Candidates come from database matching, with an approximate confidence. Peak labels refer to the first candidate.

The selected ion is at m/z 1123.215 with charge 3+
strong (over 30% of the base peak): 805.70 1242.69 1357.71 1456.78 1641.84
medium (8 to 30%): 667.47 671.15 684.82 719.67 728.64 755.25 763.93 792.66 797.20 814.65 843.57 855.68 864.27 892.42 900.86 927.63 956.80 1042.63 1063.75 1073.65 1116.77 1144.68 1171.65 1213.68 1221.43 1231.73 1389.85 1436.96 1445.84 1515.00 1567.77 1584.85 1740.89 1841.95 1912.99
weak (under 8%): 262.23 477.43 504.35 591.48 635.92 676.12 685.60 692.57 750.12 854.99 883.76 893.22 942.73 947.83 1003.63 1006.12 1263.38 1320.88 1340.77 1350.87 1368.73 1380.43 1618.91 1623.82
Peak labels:
* 262.23 = y2
* 504.35 = y4
* 667.47 = y5
* 927.63 = y7
* 1042.63 = y8
* 1171.65 = y9
* 1242.69 = y10
* 1357.71 = y11
* 1456.78 = y12
* 1584.85 = y13
* 1641.84 = y14
* 1740.89 = y15
* 1841.95 = y16
* 1912.99 = y17
* 1263.38 = y23(2+)
* 1320.88 = y24(2+)
* 1515.00 = y27(2+)
* 477.43 = b4
* 591.48 = b5
* 843.57 = b7
* 1073.65 = b9
* 1144.68 = b10
* 1231.73 = b11
* 1368.73 = b12
* 684.82 = b12(2+)
* 763.93 = b14(2+)
* 864.27 = b16(2+)
* 892.42 = b17(2+)
* 956.80 = b18(2+)
* 1006.12 = b19(2+)
* 671.15 = b19(3+)
* 1063.75 = b20(2+)
* 1221.43 = b23(2+)
* 1567.77 = y13-NH3
* 1623.82 = y14-H2O
* 1380.43 = y25-H2O(2+)
* 1618.91 = y29-H2O(2+)
* 1213.68 = b11-H2O
* 1350.87 = b12-H2O
* 805.70 = b15-H2O(2+)
* 854.99 = b16-H2O(2+)
* 883.76 = b17-H2O(2+)
* 728.64 = b13(2+) or b6
* 814.65 = b15(2+) or y6
Top candidate: LIIHNHDTEASHSATVGQVDAEDLFYLESR
Confidence: high, 99%
Calculated mass: 3366.6117 Da | Matched intensity: 82% | Observed mass: 3366.623 Da | Order not fixed by the main ion series: T8-E9, L24-F25, L27-E28, S29-R30

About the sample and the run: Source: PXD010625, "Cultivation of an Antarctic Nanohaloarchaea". The study cultivates the Antarctic nanohaloarchaeon Candidatus Nanohaloarchaeum antarcticus and shows it depends on the haloarchaeal host Halorubrum lacusprofundi. Proteomics of an enrichment co-culture rich in the nanohaloarchaeon assessed its metabolic pathways and the very large SPEARE protein. Protein from one culture was separated by gel electrophoresis into molecular-weight slices, and each slice was analysed. Proteolytic enzyme: trypsin. MS/MS acquired on Orbitrap Fusion Lumos. Fragment masses are of low resolution, good to about 0.5 m/z.